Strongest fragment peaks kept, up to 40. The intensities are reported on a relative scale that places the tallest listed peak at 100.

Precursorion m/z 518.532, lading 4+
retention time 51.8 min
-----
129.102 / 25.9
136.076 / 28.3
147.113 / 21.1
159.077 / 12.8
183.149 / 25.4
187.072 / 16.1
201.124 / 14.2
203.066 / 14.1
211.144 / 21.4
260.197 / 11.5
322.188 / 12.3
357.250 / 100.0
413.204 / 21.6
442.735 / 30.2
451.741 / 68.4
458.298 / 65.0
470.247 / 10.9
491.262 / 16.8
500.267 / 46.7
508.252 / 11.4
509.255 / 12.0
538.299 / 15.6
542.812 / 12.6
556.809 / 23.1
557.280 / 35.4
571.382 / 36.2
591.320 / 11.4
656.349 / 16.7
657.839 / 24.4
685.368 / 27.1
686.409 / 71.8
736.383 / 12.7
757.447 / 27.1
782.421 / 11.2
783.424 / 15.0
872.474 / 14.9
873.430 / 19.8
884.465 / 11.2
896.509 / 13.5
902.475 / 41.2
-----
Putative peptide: SKTYHLTAPLSDADITPLK
Chance of being right: 99%
Could also be: n/a
Modified residues: none | Elemental formula: C93H151N23O30 | Monoisotopic mass: 2070.0997 Da | Matched intensity: 78% | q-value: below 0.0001 | Protein: Fumarate hydratase / tartrate dehydratase class I, beta subunit (SMUL_1679, A0AA86ALL9) | Location: 2-20 | Species: Sulfurospirillum multivorans | Precursor neutral mass: 2070.099 Da | Residues whose order the peaks leave open: S1-A8
Labelled peaks:
y1-H2O 129.102
imm. Y 136.076
y1 147.113
internal DA-CO 159.077
internal PL-CO 183.149
internal DA 187.072
internal LS 201.124
internal SD 203.066
internal PL 211.144
y2 260.197
y3 357.250
internal PLSD 413.204
b8-H2O 2+ 442.735
b8 2+ 451.741
y4 458.298
b9-H2O 2+ 491.262
b9 2+ 500.267
b10 2+ 556.809
y5 571.382
b11-H2O 2+ 591.320
b12 2+ 657.839
y6 686.409
y7 757.447
y8 872.474
b8-H2O 884.465
b8 902.475
Looks chimeric with: FGVLHEVIVSSAHR/3 at m/z 517.62, with y4 470.247, y5 557.280, y6 656.349, b7 782.421

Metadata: The study's record names Sulfurospirillum multivorans and Sulfurospirillum cavolei NBRC 109482. Conditions of this sample: material: cells; extract: crude extract, short SDS gel cleanup. For digestion, trypsin was used. Which instrument and fragmentation? Orbitrap Fusion and HCD.